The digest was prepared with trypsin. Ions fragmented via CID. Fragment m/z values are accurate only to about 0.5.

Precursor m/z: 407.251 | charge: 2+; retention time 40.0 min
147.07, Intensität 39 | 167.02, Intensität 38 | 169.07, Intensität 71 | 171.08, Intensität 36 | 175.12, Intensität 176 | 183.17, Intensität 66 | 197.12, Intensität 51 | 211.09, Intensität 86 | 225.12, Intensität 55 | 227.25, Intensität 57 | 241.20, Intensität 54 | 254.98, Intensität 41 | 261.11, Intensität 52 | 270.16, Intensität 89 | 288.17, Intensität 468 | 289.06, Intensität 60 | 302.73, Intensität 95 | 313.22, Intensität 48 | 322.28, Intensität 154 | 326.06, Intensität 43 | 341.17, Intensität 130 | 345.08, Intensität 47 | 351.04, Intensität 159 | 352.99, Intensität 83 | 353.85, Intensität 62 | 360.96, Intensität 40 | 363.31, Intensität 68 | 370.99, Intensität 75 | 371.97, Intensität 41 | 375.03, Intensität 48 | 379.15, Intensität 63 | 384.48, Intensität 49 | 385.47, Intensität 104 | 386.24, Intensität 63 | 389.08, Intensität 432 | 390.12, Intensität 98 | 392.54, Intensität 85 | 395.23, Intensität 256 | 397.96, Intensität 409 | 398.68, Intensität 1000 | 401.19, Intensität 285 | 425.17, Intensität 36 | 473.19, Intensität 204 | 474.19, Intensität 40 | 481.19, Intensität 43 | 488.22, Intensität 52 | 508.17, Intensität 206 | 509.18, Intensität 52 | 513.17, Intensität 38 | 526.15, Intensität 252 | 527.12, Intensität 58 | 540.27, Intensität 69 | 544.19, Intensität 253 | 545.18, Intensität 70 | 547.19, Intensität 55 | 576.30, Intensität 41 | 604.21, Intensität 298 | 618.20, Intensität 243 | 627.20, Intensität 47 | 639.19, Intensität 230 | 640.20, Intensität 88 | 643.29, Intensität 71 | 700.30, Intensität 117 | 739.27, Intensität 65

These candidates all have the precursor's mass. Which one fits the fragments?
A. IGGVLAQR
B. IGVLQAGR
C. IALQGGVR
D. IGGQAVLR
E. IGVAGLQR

E - IGVAGLQR. Matching the b and y ions to the spectrum gives 8 for A, 10 for B, 5 for C, 9 for D and 13 for E.

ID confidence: 99%
Fragment annotation:
171.08,b2+
175.12,y1+
270.16,b3+
322.28,y6++
341.17,b4+
473.19,y4+
474.19,y4+ isotope
544.19,y5+
545.18,y5+ isotope
639.19,b7+
640.20,b7+ isotope
643.29,y6+
700.30,y7+